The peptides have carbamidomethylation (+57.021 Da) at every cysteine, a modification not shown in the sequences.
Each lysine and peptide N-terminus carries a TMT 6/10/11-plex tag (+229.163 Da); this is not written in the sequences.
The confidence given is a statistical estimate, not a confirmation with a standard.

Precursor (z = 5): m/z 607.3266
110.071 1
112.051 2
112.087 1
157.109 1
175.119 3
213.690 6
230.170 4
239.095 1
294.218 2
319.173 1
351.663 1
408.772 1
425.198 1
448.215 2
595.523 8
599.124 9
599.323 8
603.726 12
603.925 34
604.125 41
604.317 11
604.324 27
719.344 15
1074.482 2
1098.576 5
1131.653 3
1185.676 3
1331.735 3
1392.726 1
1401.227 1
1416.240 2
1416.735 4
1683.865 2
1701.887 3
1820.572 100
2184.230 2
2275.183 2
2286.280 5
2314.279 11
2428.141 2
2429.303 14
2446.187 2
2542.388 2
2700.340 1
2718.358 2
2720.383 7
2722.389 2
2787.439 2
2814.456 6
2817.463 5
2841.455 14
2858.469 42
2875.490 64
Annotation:
y1 +R	175.119
y3 +SG	319.173
y4 +E	448.215
y5 +R	604.317
y6 +D	719.344
y9 +PEE	1074.482
y12 +NKR	1701.887
y19	2446.187
b1²⁺ +K	294.218
b3²⁺ +TQ	408.772
b6 +SNN	1131.653
b8 +AE	1331.735
b14	2314.279
b15 +D	2429.303
y1-H2O	157.109
y6-NH3²⁺	351.663
y12-H2O	1683.865
b18-NH3²⁺	1392.726
b19-NH3	2841.455
a14	2286.280
parent-H2O⁵⁺	603.726
parent-NH3⁵⁺	603.925
Imm-R-NH3	112.087
cleaved tag	230.170
parent-NH3⁵⁺ isotope	604.125
parent-NH3⁵⁺ 2nd isotope	604.324
What it could be:
#1 KTQSNNAENKRPEEDRESGR [high]
PTMs: only the fixed ones
Formula: C115[13C]12H213N38[15N]3O44
Calculated monoisotopic mass: 3031.6004 Da
Error: -1.2 ppm
Explained intensity: 43%
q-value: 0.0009
Source protein: Serine/threonine-protein kinase MARK2 (MARK2, Q7KZI7)
Taxon: Homo sapiens
Measured neutral mass: 3031.597 Da
Order not shown by the fragments: T2-Q3, S4-N6, A7-E8, N9-R11, P12-E14, S18-G19

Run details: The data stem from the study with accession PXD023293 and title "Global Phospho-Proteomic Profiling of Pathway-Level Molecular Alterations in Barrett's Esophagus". The biological source of the sample is Homo sapiens. Conditions of this sample: material: esophageal biopsy; multiplexed: Barrett's esophagus, paired adjacent normal and non-Barrett's control biopsies. Protein cleavage by trypsin. Measured on Q Exactive HF-X. Fragment m/z values are singly charged equivalents where a charge could be assigned, and as recorded otherwise.